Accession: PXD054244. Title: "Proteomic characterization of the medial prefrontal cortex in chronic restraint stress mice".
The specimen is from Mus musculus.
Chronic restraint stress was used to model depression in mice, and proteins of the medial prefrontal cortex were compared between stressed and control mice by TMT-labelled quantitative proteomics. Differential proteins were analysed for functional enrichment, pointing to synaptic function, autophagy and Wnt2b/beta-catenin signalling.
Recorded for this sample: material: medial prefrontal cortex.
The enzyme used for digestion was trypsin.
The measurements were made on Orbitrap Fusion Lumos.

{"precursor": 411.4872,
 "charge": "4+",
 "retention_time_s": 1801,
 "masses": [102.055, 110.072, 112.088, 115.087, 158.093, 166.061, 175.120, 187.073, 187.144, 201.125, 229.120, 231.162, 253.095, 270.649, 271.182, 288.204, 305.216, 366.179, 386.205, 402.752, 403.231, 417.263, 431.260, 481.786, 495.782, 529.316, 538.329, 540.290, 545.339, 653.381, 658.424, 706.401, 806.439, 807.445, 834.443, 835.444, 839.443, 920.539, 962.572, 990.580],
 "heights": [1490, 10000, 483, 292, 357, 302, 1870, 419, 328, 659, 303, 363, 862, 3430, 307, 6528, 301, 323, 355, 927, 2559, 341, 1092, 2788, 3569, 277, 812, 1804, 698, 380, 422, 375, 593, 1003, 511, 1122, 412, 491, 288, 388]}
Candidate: [TMTpro]-RTLEGELHDLR
Probability correct: 99%
Calculated mass: 1641.9123 Da
Share of listed intensity explained: 79%
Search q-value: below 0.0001
Taxon: Mus musculus
Stretches of unproven order: T2-E4
Peak identities: 102.055: imm E; 110.072: imm H; 112.088: imm R-NH3; 158.093: y1-NH3; 175.120: y1; 187.073: int(EG); 201.125: int(DL-CO); 229.120: int(DL); 231.162: b1++; 253.095: int(HD); 270.649: y4++; 288.204: y2; 305.216: intact tag; 366.179: int(LHD); 386.205: y3-NH3; 402.752: b4++; 403.231: y3; 431.260: b5++; 495.782: b6++; 540.290: y4; 545.339: b2-NH3; 653.381: y5; 658.424: b3-NH3; 839.443: y7